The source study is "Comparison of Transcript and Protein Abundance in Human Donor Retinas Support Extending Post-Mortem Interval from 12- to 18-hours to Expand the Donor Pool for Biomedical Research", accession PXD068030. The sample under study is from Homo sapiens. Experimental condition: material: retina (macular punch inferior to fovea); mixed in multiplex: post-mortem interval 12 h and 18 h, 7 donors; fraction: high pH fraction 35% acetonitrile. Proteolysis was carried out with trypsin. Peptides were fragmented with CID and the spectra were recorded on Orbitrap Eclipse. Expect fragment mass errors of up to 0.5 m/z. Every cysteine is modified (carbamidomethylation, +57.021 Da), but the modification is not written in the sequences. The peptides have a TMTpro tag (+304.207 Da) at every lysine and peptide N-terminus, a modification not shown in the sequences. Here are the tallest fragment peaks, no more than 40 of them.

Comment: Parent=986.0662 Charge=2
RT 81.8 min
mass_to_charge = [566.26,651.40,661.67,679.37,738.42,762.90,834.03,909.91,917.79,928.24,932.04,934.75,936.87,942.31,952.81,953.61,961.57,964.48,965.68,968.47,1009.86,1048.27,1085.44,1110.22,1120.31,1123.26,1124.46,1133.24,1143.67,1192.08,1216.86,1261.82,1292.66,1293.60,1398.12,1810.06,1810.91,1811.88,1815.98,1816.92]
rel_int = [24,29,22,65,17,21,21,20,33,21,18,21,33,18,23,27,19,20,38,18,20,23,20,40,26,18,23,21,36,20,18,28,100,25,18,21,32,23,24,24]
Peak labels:
y3 +SLK: 651.40
y4 +S: 738.42
y9: 1292.66
b2 +CT: 566.26
b3 +L: 679.37
y9 M+1: 1293.60
Sequence: CTLPWGTLSSLK [99%]
Mods: only the fixed ones; Calculated monoisotopic mass: 1970.1156 Da; Precursor error: +1.1 ppm; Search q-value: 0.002; From protein: Lysine-specific demethylase RSBN1L (RSBN1L, Q6PCB5); Position in protein: 495-506; Species: Homo sapiens